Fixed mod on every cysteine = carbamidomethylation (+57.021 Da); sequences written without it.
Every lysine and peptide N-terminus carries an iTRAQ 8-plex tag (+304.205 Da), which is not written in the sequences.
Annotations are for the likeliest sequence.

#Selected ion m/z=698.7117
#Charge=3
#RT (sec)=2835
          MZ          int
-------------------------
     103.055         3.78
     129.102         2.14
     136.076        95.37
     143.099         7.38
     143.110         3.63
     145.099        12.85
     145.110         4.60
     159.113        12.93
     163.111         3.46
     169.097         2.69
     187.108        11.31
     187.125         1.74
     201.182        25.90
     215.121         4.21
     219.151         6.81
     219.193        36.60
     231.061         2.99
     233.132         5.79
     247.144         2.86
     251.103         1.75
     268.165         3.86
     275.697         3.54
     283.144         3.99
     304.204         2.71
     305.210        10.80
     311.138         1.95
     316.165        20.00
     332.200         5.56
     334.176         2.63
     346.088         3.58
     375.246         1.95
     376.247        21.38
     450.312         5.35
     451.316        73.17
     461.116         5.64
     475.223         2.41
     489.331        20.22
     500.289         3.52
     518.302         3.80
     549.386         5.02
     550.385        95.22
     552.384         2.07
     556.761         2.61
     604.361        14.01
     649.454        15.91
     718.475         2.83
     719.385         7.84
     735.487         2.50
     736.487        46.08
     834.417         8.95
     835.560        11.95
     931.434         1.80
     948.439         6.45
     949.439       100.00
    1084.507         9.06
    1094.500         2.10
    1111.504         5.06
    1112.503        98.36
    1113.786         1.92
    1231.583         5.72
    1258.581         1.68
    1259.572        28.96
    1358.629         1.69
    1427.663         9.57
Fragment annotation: b6+ 949.439, b7+ 1112.503, Y immonium 136.076, y2+ 550.385, y1+ 451.316, y4+ 736.487, b8+ 1259.572, b1+ 376.247, b2+ 489.331, int FVS-H2O 316.165, y3+ 649.454, b3+ 604.361, int VS-CO 159.113, y5+ 835.560, int VS 187.108, tag ion 305.210, b10-H2O+ 1427.663, a7+ 1084.507, b5+ 834.417, b4+ 719.385, a8+ 1231.583, int DDDD 461.116, int YF-CO 283.144, int DDD 346.088, y2++ 275.697, int DD 231.061, int FV 247.144, y4-H2O+ 718.475, int VS-H2O 169.097, int FVS 334.176, b7-H2O+ 1094.500, int YF 311.138, b6-H2O+ 931.434, b9+ 1358.629
Ranked matches:
1. AIDDDDYFVSVVK (0.99)
Mods: only the fixed ones
Calculated mass: 2093.1142 Da
Explained intensity: 81%
Bonds covered: 12 of 12
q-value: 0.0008
Source protein: Crustacean calcium-binding protein 23 (C7M84_003730, A0A3R7QTG8)
Species: Penaeus vannamei
Measured neutral mass: 2093.113 Da
Residues the ladder does not order: none

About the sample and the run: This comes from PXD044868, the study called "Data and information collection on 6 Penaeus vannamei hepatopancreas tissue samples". Species: Penaeus vannamei. Conditions of this sample: material: hepatopancreas; treatment: white spot syndrome virus infection; time: 12 h post infection. The proteins had been digested by trypsin. The mass spectrometer was Q Exactive HF.